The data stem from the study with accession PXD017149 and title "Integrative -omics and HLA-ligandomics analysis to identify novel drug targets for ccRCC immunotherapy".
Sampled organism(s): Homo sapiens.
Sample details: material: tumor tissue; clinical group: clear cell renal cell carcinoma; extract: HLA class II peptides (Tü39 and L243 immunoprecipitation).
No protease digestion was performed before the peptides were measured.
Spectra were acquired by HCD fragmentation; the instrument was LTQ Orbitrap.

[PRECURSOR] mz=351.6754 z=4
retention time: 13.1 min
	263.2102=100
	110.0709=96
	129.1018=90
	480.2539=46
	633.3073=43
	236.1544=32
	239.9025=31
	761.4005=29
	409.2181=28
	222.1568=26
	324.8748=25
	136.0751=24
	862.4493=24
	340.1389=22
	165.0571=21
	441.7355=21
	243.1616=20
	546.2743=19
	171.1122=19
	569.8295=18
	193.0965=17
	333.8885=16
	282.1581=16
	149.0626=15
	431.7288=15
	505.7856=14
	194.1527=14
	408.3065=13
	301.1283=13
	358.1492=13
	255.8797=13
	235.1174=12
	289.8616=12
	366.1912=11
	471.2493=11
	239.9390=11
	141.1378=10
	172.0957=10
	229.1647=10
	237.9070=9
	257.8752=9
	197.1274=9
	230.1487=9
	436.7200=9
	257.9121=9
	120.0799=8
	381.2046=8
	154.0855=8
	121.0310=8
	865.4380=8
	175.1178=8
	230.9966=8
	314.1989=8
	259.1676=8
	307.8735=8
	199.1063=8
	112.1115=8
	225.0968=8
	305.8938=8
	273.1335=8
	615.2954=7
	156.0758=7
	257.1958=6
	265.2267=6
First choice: SGYHPTKSHSFR
Conf.: 99%
Modified residues: none | Formula: C62H90N20O18 | Mass error: -1.2 ppm | Share of listed intensity explained: 33% | Cleavages seen: 8 of 11 | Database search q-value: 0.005 | Precursor neutral mass: 1402.672 Da | Residues the ladder does not order: S1-Y3, S10-F11
Peak assignments:
	263.2102=100 [none]
	110.0709=96 [imm(H)]
	129.1018=90 [none]
	480.2539=46 [y8++]
	633.3073=43 [y5]
	236.1544=32 [none]
	239.9025=31 [none]
	761.4005=29 [y6]
	409.2181=28 [y3]
	222.1568=26 [none]
	324.8748=25 [none]
	136.0751=24 [imm(Y)]
	862.4493=24 [y7]
	340.1389=22 [none]
	165.0571=21 [none]
	441.7355=21 [none]
	243.1616=20 [none]
	546.2743=19 [y4]
	171.1122=19 [none]
	569.8295=18 [none]
	193.0965=17 [none]
	333.8885=16 [none]
	282.1581=16 [none]
	149.0626=15 [none]
	431.7288=15 [y7++]
	505.7856=14 [none]
	194.1527=14 [none]
	408.3065=13 [none]
	301.1283=13 [none]
	358.1492=13 [internal GYH]
	255.8797=13 [none]
	235.1174=12 [none]
	289.8616=12 [none]
	366.1912=11 [y9+++]
	471.2493=11 [y8-H2O++]
	239.9390=11 [none]
	141.1378=10 [none]
	172.0957=10 [none]
	229.1647=10 [none]
	237.9070=9 [none]
	257.8752=9 [none]
	197.1274=9 [none]
	230.1487=9 [none]
	436.7200=9 [none]
	257.9121=9 [none]
	120.0799=8 [imm(F)]
	381.2046=8 [y6++]
	154.0855=8 [none]
	121.0310=8 [none]
	865.4380=8 [none]
	175.1178=8 [y1]
	230.9966=8 [none]
	314.1989=8 [none]
	259.1676=8 [none]
	307.8735=8 [none]
	199.1063=8 [none]
	112.1115=8 [none]
	225.0968=8 [none]
	305.8938=8 [none]
	273.1335=8 [none]
	615.2954=7 [none]
	156.0758=7 [none]
	257.1958=6 [none]
	265.2267=6 [none]